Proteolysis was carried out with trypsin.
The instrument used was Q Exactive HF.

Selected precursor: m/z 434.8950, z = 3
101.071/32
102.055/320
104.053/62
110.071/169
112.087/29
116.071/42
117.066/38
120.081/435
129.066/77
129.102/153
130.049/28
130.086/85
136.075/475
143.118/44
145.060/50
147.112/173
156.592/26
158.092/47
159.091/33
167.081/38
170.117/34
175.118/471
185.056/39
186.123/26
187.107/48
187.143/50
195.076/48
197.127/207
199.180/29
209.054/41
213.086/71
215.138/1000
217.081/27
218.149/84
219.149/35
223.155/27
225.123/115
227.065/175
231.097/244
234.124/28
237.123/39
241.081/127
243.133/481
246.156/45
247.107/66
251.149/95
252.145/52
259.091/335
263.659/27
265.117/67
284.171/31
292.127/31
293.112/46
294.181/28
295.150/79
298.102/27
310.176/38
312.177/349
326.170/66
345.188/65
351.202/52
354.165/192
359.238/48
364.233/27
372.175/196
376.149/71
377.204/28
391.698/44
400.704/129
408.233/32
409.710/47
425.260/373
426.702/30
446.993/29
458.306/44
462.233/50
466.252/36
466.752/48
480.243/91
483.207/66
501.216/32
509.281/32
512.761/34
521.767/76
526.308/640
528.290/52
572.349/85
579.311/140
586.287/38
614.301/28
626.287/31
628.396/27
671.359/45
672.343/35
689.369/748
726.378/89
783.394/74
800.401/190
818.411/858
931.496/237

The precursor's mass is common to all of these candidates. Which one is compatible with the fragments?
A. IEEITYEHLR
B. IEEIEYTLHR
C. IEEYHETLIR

Choice B, IEEIEYTLHR. The b and y ion matches total 8 for A, 15 for B and 5 for C.

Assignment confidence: 0.99
Peaks accounted for: [(175.118, "y1"), (312.177, "y2"), (156.592, "y2^2"), (425.260, "y3"), (526.308, "y4"), (263.659, "y4^2"), (689.369, "y5"), (345.188, "y5^2"), (818.411, "y6"), (409.710, "y6^2"), (931.496, "y7"), (466.252, "y7^2"), (243.133, "b2"), (372.175, "b3"), (614.301, "b5"), (158.092, "y1-NH3"), (295.150, "y2-NH3"), (408.233, "y3-NH3"), (509.281, "y4-NH3"), (671.359, "y5-H2O"), (672.343, "y5-NH3"), (800.401, "y6-H2O"), (400.704, "y6-H2O^2"), (521.767, "y8-H2O^2"), (586.287, "y9-H2O^2"), (225.123, "b2-H2O"), (354.165, "b3-H2O"), (215.138, "a2"), (223.155, "int(LH-CO)"), (231.097, "int(EE-CO)"), (237.123, "int(YT-CO)"), (241.081, "int(EE-H2O)"), (247.107, "int(YT-H2O)"), (251.149, "int(LH)"), (259.091, "int(EE)"), (265.117, "int(YT)"), (293.112, "int(EY)"), (501.216, "int(EEIE)"), (102.055, "immonium E"), (110.071, "immonium H"), (112.087, "immonium R-NH3"), (136.075, "immonium Y")]